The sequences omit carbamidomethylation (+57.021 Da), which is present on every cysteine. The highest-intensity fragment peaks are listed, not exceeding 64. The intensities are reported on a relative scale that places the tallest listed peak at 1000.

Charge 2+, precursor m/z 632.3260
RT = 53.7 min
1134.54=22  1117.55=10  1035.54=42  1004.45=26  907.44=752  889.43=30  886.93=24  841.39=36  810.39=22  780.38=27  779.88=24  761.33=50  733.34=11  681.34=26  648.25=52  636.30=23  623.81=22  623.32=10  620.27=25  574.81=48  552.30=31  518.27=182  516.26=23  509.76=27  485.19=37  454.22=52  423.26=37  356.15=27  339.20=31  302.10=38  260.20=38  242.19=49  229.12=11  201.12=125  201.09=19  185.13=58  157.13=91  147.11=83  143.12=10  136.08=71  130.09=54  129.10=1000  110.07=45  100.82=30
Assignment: DLKPEEEYLK (confident)
Theoretical neutral mass: 1262.6394 Da
Precursor mass error: -1.6 ppm
Share of listed intensity explained: 86%
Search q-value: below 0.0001
Precursor neutral mass: 1262.637 Da
Assignments:
147.11,y1
260.20,y2
423.26,y3
552.30,y4
681.34,y5
810.39,y6
907.44,y7
454.22,y7^2
1035.54,y8
518.27,y8^2
574.81,y9^2
229.12,b2
841.39,b7
1004.45,b8
1117.55,b9
129.10,y1-H2O
130.09,y1-NH3
242.19,y2-H2O
889.43,y7-H2O
509.76,y8-NH3^2
339.20,b3-H2O
201.12,a2
623.32,precursor-H2O^2
623.81,precursor-NH3^2
356.15,internal PEE
485.19,internal PEEE
648.25,internal PEEEY
761.33,internal PEEEYL
136.08,Imm-Y

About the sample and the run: Taxonomy: Arabidopsis thaliana. The sample: strain: Columbia-0; genotype: wild type. Digested with trypsin. The instrument was Q Exactive HF, and the fragmentation method was HCD.